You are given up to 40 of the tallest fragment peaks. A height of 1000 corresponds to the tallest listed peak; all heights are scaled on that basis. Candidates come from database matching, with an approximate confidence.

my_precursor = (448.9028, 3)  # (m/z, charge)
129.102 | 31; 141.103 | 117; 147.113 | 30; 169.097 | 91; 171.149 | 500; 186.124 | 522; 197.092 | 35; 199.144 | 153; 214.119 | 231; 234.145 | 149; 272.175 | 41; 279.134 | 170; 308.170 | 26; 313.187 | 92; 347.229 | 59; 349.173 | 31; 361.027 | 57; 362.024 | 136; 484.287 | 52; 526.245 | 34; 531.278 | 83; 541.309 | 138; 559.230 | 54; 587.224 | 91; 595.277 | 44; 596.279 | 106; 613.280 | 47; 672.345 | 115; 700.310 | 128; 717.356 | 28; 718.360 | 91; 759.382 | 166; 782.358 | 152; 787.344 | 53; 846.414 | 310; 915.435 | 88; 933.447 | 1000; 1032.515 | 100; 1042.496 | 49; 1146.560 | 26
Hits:
  VVNVSSSMGHLSK, 99%
Mods: none; Share of listed intensity explained: 70%; Backbone bonds with an ion: 11 of 12; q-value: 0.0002; Protein: carbonyl reductase (NADPH) (LOC113497936, A0A7E5VYY2); Species: Trichoplusia ni; Precursor neutral mass: 1343.687 Da
Explained peaks: [(147.113, "y1"), (234.145, "y2"), (347.229, "y3"), (484.287, "y4"), (541.309, "y5"), (672.345, "y6"), (759.382, "y7"), (846.414, "y8"), (933.447, "y9"), (1032.515, "y10"), (1146.560, "y11"), (199.144, "b2"), (313.187, "b3"), (129.102, "y1-H2O"), (915.435, "y9-H2O"), (171.149, "a2"), (186.124, "internal VN-CO"), (214.119, "internal VN"), (308.170, "internal GHL")]

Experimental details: The study's record names Spodoptera frugiperda and Trichoplusia ni. The sample: strain: High Five; material: cells; extract: tryptic peptides, high pH reversed-phase prefractionated; method: MaxQuant Andromeda peak list, HCD FTMS. Proteolysis: trypsin. The software merged each recognised isotope cluster into one peak at charge 1.